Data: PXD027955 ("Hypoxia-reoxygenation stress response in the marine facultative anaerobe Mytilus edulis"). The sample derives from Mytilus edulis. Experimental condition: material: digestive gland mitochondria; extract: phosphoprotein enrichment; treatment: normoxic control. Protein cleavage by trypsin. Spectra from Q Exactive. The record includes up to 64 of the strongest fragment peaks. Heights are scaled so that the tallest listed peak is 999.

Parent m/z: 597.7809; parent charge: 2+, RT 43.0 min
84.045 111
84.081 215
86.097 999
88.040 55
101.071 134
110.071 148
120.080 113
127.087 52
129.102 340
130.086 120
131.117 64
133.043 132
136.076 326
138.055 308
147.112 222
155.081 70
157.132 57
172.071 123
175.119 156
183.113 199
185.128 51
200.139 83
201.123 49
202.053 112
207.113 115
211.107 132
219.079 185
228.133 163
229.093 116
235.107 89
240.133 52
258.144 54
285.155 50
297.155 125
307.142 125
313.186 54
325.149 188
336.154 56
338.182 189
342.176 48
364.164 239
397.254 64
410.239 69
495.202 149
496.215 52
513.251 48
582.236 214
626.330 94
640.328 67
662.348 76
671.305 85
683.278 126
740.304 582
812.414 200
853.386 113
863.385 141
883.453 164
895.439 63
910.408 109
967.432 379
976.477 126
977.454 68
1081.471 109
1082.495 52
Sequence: AM[Oxidation]LGC[Carbamidomethyl]EELQK
How sure: 90%
Not ruled out: none close
Chemical formula: C48H83N13O18S2
Theoretical neutral mass: 1193.5420 Da
Error: +4.4 ppm
Bonds covered: 3 of 9
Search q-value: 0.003
Species: Mytilus edulis
Observed mass: 1193.547 Da
Stretches of unproven order: A1-M2, G4-Q9
Explained peaks: 147.112: y1, 863.385: y7, 976.477: y8, 219.079: b2, 129.102: y1-H2O, 130.086: y1-NH3, 258.144: y2-NH3, 155.081: b2-CH4SO, 84.045: imm E-H2O, 84.081: imm K-NH3, 86.097: imm L/I, 101.071: imm Q, 133.043: imm C(cam)